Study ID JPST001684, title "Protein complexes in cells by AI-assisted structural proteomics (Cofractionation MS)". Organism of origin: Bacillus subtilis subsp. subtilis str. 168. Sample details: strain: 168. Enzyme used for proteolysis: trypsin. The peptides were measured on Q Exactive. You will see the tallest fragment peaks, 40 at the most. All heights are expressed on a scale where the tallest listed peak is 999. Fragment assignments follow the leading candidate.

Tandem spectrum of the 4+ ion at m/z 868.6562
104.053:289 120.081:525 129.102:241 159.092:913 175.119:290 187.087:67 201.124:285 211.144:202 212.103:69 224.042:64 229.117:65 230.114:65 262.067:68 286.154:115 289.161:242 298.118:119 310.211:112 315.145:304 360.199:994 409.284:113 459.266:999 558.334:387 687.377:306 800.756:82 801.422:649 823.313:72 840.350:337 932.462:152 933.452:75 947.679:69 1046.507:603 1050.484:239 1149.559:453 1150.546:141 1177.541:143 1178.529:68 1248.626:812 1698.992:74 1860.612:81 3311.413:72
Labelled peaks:
- y1, 175.12
- y2, 289.16
- y3, 360.20
- y4, 459.27
- y5, 558.33
- y6, 687.38
- y7, 801.42
- y8, 932.46
- y9, 1046.51
- y10, 1177.54
- b7, 840.35
- b9, 1050.48
- b10, 1149.56
- b11, 1248.63
- b7-NH3, 823.31
- internal EV-CO, 201.12
- internal PL, 211.14
- internal QT-H2O, 212.10
- internal EV, 229.12
- internal QT, 230.11
- internal VW, 286.15
- internal PLV, 310.21
- internal WQ, 315.15
- immonium M, 104.05
- immonium F, 120.08
- immonium W, 159.09
Interpretation: GKYDDNFPLVVWQTGSGTQSNMNMNEVVANR (good, 90%)
Mods: none | Monoisotopic mass: 3470.5983 Da | Error: -0.8 ppm | Matched intensity: 88% | Measured neutral mass: 3470.596 Da | Order taken from the database: G1-F7, P8-L9, W12-N21